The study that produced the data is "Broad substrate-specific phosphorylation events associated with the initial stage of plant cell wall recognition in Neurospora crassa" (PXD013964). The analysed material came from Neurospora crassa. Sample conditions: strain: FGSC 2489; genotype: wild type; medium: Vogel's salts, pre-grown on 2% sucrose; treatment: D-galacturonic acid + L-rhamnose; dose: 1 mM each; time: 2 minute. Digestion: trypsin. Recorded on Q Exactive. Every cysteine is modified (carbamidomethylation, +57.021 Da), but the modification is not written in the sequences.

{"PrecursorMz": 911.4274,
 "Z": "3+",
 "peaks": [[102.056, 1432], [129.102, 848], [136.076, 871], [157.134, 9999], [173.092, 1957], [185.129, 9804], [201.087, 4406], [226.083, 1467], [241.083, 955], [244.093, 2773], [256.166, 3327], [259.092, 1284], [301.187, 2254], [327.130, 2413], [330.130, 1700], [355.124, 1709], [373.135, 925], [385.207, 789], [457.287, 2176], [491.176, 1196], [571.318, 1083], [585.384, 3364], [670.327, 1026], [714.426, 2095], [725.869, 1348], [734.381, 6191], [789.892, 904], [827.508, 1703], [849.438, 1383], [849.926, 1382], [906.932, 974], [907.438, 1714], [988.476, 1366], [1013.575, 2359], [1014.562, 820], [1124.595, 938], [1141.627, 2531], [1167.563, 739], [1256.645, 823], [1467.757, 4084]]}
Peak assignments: y3 +PGK (301.19); y4 +R (457.29); y5 +K (585.38); y6 +E (714.43); y7 +I (827.51); y9 +GE (1013.58); y10 +Q (1141.63); y10^2 (571.32); y11 +D (1256.65); y13 +PN (1467.76); y13^2 (734.38); y15^2 +TE (849.44); y16^2 +D (906.93); y17^2 +Y (988.48); b2 +AL (185.13); b3 +A (256.17); b4 +E (385.21); y1-18 (129.10); y10-17 (1124.60); y13-17^2 (725.87); y14-18^2 (789.89); a2 (157.13); internal-AE-28 (173.09); internal-AE (201.09); internal-EN-18 (226.08); internal-EE-18 (241.08); internal-EN (244.09); internal-EE (259.09); internal-PND (327.13); internal-AEE (330.13); internal-EEN-18 (355.12); internal-EEN (373.14); Imm-E (102.06); Imm-Y (136.08); y16^2+i (907.44)
Best match: ALAEENEYDTEPNDQGEIEKRPGK, 99%
Modified residues: none; Calculated monoisotopic mass: 2731.2573 Da; Error: +1.1 ppm; Explained intensity: 94%; Bonds covered: 15 of 23; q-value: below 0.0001; Protein match: Cytochrome c1, heme protein, mitochondrial (cyt-1, P07142); Organism: Neurospora crassa; Order taken from the database: A1-L2, E5-E7, T10-E11, P12-N13, G16-E17, P22-K24